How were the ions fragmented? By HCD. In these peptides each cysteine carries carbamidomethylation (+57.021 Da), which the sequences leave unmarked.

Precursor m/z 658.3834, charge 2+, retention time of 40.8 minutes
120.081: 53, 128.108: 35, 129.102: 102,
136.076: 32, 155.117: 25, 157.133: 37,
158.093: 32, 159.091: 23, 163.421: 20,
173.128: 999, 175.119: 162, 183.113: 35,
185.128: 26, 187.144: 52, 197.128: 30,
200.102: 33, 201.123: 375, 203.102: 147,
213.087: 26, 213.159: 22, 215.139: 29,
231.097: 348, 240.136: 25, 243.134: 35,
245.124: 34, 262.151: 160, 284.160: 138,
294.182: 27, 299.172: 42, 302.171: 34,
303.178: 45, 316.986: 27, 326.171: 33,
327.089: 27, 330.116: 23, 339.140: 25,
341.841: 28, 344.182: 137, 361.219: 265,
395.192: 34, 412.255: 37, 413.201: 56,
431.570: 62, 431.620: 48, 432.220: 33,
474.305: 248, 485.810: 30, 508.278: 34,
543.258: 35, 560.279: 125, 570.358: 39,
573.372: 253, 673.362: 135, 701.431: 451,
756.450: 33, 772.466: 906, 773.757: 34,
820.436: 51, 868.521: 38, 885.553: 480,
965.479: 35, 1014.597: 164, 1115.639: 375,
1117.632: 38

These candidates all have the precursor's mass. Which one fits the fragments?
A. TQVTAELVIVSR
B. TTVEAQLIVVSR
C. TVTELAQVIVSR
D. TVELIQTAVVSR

Candidate C. b and y ions matched: 5 for A, 8 for B, 12 for C and 5 for D.

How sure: confident, 99%
Assigned peaks: 175.119 y1; 262.151 y2; 361.219 y3; 474.305 y4; 573.372 y5; 701.431 y6; 772.466 y7; 885.553 y8; 1014.597 y9; 1115.639 y10; 201.123 b2; 302.171 b3; 158.093 y1-NH3; 245.124 y2-NH3; 868.521 y8-NH3; 183.113 b2-H2O; 284.160 b3-H2O; 413.201 b4-H2O; 173.128 a2; 157.133 internal-LA-CO; 185.128 internal-LA; 200.102 internal-AQ; 203.102 internal-TE-CO; 213.087 internal-TE-H2O; 213.159 internal-VI; 215.139 internal-EL-CO; 231.097 internal-TE; 243.134 internal-EL; 299.172 internal-AQV; 326.171 internal-TEL-H2O; 344.182 internal-TEL; 412.255 internal-LAQV